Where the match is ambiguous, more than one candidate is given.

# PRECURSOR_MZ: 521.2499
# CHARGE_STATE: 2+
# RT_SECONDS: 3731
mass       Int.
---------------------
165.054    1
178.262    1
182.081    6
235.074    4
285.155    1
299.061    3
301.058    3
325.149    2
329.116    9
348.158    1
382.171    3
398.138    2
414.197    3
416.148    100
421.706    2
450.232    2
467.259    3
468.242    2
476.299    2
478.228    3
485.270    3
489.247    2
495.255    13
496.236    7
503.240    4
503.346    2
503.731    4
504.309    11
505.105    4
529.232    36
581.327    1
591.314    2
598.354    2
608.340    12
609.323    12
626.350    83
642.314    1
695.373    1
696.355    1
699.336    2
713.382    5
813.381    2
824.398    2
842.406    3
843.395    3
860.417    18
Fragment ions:
y1	182.081
y2	329.116
y3	416.148
y4	529.232
y5	642.314
y6	699.336
y7	813.381
b6	626.350
b7	713.382
b8	860.417
y3-H2O	398.138
b3-H2O	325.149
b4-H2O	382.171
b5-H2O	495.255
b5-NH3	496.236
b6-H2O	608.340
b6-NH3	609.323
b7-H2O	695.373
b7-NH3	696.355
b8-H2O	842.406
b8-NH3	843.395
a6	598.354
parent-CH4SO++	489.247
internal-SM[Oxidation]	235.074
internal-NGL	285.155
internal-ISM[Oxidation]	348.158
Putative peptide: EVNGLISM[Oxidation]Y
Confidence: high
Mods: oxidation on M8
Calculated mass: 1040.4848 Da
Error: +0.4 ppm
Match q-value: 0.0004
From protein: 116 kDa U5 small nuclear ribonucleoprotein component (EFTUD2, Q15029)
Organism: Homo sapiens
Residues whose order the peaks leave open: E1-V2

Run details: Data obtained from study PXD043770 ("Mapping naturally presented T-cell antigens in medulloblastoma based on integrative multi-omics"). Sample source (organism): Homo sapiens. Immunopeptidomics atlas of medulloblastoma: HLA class I and class II peptides were immunoprecipitated from tumors of patients and sequenced by LC-MS/MS to find tumor-associated antigens, compared against a benign immunopeptidome database and integrated with transcriptomic and epigenetic data. Each tumor gives HLA class I and, for some, class II eluates, often with repeated injections. Sample details: material: brain tumor tissue; clinical group: medulloblastoma; extract: HLA class I immunoprecipitation (W6/32). No enzymatic digestion preceded the measurement of these peptides. MS instrument: Orbitrap Fusion Lumos | fragmentation: CID.